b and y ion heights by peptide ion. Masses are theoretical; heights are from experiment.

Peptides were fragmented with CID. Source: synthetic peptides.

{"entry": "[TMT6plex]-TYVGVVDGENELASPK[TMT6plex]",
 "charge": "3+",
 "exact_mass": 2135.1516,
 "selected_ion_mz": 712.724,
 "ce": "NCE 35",
 "x": [331.218,376.276,437.266,473.328,494.281,560.361,587.319,593.350,631.398,644.833,694.367,744.482,749.440,848.508,873.524,963.535,1020.556,1149.599,1263.642,1392.684],
 "RelativeIntensity": [1,12,1,100,3,45,1,5,26,2,5,12,11,14,2,4,1,8,2,5],
 "label": ["b1+","y1+","y6++","y2+","b2+","y3+","y9++","b3+","y4+","y10++","y11++","y5+","b5+","b6+","y6+","b7+","b8+","b9+","b10+","b11+"]}

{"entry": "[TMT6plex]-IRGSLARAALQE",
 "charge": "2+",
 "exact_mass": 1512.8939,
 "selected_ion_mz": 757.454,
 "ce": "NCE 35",
 "x": [276.119,343.254,344.193,389.203,414.269,479.769,492.319,499.355,527.838,531.277,556.377,563.356,586.331,619.898,643.409,683.928,687.378,827.530,871.500,958.532,983.631,1015.553,1171.654,1238.789],
 "RelativeIntensity": [1,6,2,1,2,2,19,10,3,8,6,14,6,24,4,100,3,5,5,5,11,32,2,1],
 "label": ["y2+","b1+","y6++","y3+","b6++","y9++","b7++","b2+","b8++","y5+","b3+","b9++","y11++","b10++","b4+","b11++","y6+","b6+","y8+","y9+","b7+","y10+","y11+","b10+"]}

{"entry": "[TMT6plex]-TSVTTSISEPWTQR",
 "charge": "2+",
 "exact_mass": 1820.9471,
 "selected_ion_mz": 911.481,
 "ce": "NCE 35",
 "x": [303.178,331.218,404.225,418.250,517.318,590.305,618.366,653.325,687.357,702.859,719.414,806.446,816.400,903.432,919.530,1006.562,1016.516,1103.548,1135.604,1204.596,1305.643,1404.712,1418.736,1491.744,1519.784,1647.843],
 "RelativeIntensity": [4,7,2,15,17,3,13,3,100,2,10,19,7,19,10,15,9,14,47,14,24,6,2,11,1,3],
 "label": ["y2+","b1+","y3+","b2+","b3+","y4+","b4+","y11++","y5+","y12++","b5+","b6+","y6+","y7+","b7+","b8+","y8+","y9+","b9+","y10+","y11+","y12+","b11+","y13+","b12+","b13+"]}

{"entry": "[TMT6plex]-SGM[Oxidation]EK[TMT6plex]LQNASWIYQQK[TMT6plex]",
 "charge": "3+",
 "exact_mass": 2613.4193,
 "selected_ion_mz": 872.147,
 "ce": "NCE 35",
 "x": [376.276,504.334,624.855,632.393,681.876,795.456,853.950,908.540,910.492,983.070,1056.053,1094.620,1120.644],
 "RelativeIntensity": [40,40,20,40,20,100,60,40,80,20,20,20,40],
 "label": ["y1+","y2+","b7++","y3+","b8++","y4+","b11++","y5+","b12++","y12++","b14++","y6+","b6+"]}

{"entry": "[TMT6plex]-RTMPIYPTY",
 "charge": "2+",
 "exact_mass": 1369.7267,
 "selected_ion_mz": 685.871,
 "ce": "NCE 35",
 "x": [283.129,358.210,380.182,386.271,414.752,487.319,496.283,543.245,544.810,595.334,618.359,656.329,715.412,753.382,828.496,884.422,991.560,1189.660],
 "RelativeIntensity": [7,2,34,2,12,2,31,17,27,64,12,5,2,4,29,3,100,2],
 "label": ["y2+","b4++","y3+","b1+","b5++","b2+","b6++","y4+","b7++","b8++","b3+","y5+","b4+","y6+","b5+","y7+","b6+","b8+"]}

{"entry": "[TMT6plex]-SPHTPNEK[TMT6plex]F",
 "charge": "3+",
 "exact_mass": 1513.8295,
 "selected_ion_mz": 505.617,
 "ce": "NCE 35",
 "x": [166.086,262.176,276.161,317.202,326.684,375.211,383.718,414.255,432.232,482.769,523.344,551.314,652.362,675.383,749.414,766.430,863.457],
 "RelativeIntensity": [3,10,19,7,40,4,11,5,100,30,17,31,55,8,1,10,31],
 "label": ["y1+","y2++","b3++","b1+","b4++","b5++","y4++","b2+","b6++","y6++","y2+","b3+","b4+","b8++","b5+","y4+","b6+"]}

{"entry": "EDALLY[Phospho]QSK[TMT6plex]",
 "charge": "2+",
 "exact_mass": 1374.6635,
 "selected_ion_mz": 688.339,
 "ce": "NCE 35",
 "x": [245.077,316.114,376.276,429.198,463.308,474.244,530.786,542.282,566.304,591.366,623.818,785.312,834.396,913.370,947.480,1000.402,1060.564],
 "RelativeIntensity": [2,10,40,12,43,24,44,21,9,62,6,19,100,11,44,9,4],
 "label": ["b2+","b3+","y1+","b4+","y2+","y5++","y6++","b5+","y7++","y3+","y8++","b6+","y4+","b7+","y5+","b8+","y6+"]}

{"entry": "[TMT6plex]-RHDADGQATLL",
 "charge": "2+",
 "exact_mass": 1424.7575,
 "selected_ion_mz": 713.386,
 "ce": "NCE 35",
 "x": [245.186,346.234,386.271,412.714,441.225,505.254,523.330,540.773,591.297,602.351,638.357,647.839,788.415,824.421,881.443,1009.501,1040.501,1080.538,1181.586],
 "RelativeIntensity": [1,1,7,50,4,27,5,26,41,11,70,54,7,100,3,5,4,5,3],
 "label": ["y2+","y3+","b1+","b5++","b6++","b7++","b2+","b8++","b9++","y6+","b3+","b10++","y8+","b5+","b6+","b7+","y10+","b8+","b9+"]}

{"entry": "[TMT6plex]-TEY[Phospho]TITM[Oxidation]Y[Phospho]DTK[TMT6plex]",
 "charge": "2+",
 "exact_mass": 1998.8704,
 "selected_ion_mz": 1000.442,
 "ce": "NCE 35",
 "x": [331.218,376.276,460.260,477.323,592.350,703.290,804.338,835.380,917.422,982.415,1018.470,1083.463,1165.505,1196.547,1297.595,1408.535,1523.562,1540.625],
 "RelativeIntensity": [1,8,4,29,2,6,3,6,11,100,2,13,2,3,5,2,14,4],
 "label": ["b1+","y1+","b2+","y2+","y3+","b3+","b4+","y4+","b5+","y5+","b6+","y6+","b7+","y7+","y8+","b8+","b9+","y9+"]}

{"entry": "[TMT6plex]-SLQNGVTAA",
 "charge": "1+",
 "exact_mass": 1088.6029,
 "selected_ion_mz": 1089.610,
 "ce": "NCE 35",
 "x": [317.202,430.286,558.345,660.331,672.388,729.409,773.415,828.478,929.525,1000.562],
 "RelativeIntensity": [2,9,21,2,23,43,2,100,68,77],
 "label": ["b1+","b2+","b3+","y7+","b4+","b5+","y8+","b6+","b7+","b8+"]}

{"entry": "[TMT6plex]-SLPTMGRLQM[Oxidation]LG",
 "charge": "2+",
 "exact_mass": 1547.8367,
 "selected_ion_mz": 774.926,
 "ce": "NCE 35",
 "x": [317.202,336.159,430.286,464.217,486.779,527.339,543.321,560.286,577.301,607.350,616.828,628.387,680.868,737.410,759.427,790.424,816.449,921.464,972.550,1022.512,1085.634,1119.565,1213.693,1232.649],
 "RelativeIntensity": [57,2,90,1,20,2,8,2,2,35,4,18,24,16,16,9,8,7,7,4,4,100,4,13],
 "label": ["b1+","y3+","b2+","y4+","b7++","b3+","b8++","y10++","y5+","b9++","y11++","b4+","b10++","b11++","b5+","y7+","b6+","y8+","b7+","y9+","b8+","y10+","b9+","y11+"]}